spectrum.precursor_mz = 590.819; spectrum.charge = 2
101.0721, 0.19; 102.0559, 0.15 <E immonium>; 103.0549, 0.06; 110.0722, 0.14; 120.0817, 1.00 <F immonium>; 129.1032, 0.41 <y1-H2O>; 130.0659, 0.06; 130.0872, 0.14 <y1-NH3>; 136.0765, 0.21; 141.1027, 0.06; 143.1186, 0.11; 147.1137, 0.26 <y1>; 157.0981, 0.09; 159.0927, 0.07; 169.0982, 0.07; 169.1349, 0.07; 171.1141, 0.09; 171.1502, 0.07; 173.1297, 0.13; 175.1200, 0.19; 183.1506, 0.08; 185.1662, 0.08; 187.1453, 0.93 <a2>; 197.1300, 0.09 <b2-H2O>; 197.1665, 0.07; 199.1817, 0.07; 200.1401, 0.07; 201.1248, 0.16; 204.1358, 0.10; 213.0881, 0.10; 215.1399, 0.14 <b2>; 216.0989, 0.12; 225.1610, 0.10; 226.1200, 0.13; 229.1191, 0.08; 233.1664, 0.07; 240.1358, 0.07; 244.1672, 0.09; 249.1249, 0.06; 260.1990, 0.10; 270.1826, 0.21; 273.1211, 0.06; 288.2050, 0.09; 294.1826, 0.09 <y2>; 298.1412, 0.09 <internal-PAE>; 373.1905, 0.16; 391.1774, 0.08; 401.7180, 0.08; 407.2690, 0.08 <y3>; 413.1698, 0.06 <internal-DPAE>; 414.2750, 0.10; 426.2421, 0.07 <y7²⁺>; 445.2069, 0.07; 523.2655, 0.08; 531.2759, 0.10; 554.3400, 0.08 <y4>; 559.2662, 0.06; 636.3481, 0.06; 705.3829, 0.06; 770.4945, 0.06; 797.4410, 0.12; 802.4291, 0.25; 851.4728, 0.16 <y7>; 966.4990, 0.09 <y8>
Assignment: TIDPAEFLFK
Estimated confidence: secure
Modified residues: none; Calculated monoisotopic mass: 1179.6176 Da; Matched intensity: 45%; Protein match: SED5-binding protein 3 (CAALFM_C203410WA, A0A1D8PGX7); Residues: 937-946; Precursor neutral mass: 1179.623 Da

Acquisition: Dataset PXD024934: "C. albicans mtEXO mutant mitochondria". The sample was sourced from Candida albicans. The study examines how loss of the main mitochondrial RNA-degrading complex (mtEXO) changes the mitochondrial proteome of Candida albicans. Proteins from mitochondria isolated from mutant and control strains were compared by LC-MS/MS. Recorded for this sample: material: isolated mitochondria; extract: FASP trypsin digest. The digesting enzyme was trypsin. Setup: LTQ Orbitrap Elite, HCD.